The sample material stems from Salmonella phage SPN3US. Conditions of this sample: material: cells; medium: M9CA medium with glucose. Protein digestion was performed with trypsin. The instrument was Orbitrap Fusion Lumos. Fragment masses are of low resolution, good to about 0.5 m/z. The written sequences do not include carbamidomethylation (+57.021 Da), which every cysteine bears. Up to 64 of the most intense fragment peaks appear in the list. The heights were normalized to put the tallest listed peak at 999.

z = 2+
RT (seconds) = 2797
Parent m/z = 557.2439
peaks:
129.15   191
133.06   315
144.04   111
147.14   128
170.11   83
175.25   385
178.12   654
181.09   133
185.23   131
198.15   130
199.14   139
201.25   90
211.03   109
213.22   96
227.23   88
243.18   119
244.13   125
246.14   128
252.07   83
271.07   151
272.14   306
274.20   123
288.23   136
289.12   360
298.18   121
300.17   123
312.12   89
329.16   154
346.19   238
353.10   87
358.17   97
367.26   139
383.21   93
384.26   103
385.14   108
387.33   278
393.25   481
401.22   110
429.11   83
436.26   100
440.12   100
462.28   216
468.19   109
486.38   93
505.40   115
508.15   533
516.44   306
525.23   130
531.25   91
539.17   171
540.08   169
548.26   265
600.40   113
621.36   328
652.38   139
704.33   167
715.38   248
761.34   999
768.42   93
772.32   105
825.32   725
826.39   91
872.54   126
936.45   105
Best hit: CQGM(+15.99)LDFAR, 0.99
Molecular formula: C45H72N14O15S2
Explained intensity: 39%
Bond coverage: 7 of 8
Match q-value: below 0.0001
Protein: Uncharacterized protein (SPN3US_0243, G5DEY6)
Protein positions: 107-115
Species: Salmonella phage
Order not shown by the fragments: C1-Q2
Fragment matches: a1 (133.06), y1 (175.25), y2 (246.14), b2-18 (271.07), b2-17 (272.14), b2 (289.12), b3-17 (329.16), b3 (346.19), y3 (393.25), y4 (508.15), p-18(2+) (548.26), y5 (621.36), b6-17 (704.33), y6 (768.42), y7 (825.32), y7 13C (826.39), y8-17 (936.45)